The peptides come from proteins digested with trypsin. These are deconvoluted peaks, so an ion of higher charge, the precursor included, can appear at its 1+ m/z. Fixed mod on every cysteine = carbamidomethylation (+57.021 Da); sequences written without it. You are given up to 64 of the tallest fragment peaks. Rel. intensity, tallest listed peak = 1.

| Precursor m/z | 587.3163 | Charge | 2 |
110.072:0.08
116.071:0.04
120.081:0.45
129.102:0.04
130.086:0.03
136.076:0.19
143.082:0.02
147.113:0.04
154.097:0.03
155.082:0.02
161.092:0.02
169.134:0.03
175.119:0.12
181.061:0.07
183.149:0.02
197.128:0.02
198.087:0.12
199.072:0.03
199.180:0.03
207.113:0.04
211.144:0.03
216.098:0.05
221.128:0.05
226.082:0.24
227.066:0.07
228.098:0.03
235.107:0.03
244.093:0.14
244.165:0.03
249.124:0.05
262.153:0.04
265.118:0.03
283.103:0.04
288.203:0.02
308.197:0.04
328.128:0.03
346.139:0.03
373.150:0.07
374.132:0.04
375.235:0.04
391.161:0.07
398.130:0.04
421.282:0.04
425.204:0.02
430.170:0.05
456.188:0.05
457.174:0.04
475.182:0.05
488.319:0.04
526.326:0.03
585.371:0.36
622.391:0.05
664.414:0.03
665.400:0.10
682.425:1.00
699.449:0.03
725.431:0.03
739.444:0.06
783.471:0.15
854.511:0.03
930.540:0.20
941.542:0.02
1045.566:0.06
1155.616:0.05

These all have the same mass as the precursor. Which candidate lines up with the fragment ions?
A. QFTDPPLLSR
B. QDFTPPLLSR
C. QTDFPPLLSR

Final answer: B, QDFTPPLLSR. Matched b and y ions per candidate: 7 for A, 11 for B and 7 for C.

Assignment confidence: high
Fragment annotation: 120.081 is imm(F) | 175.119 is y1 | 183.149 is internal PL-CO | 211.144 is internal PL | 216.098 is a2 | 221.128 is internal FT-CO | 226.082 is b2-H2O | 227.066 is b2-NH3 | 244.093 is b2 | 249.124 is internal FT | 262.153 is y2 | 308.197 is internal PPL | 373.150 is b3-H2O | 374.132 is b3-NH3 | 375.235 is y3 | 391.161 is b3 | 421.282 is internal PPLL | 475.182 is b4-NH3 | 488.319 is y4 | 585.371 is y5 | 664.414 is y6-H2O | 665.400 is y6-NH3 | 682.425 is y6 | 783.471 is y7 | 930.540 is y8 | 1045.566 is y9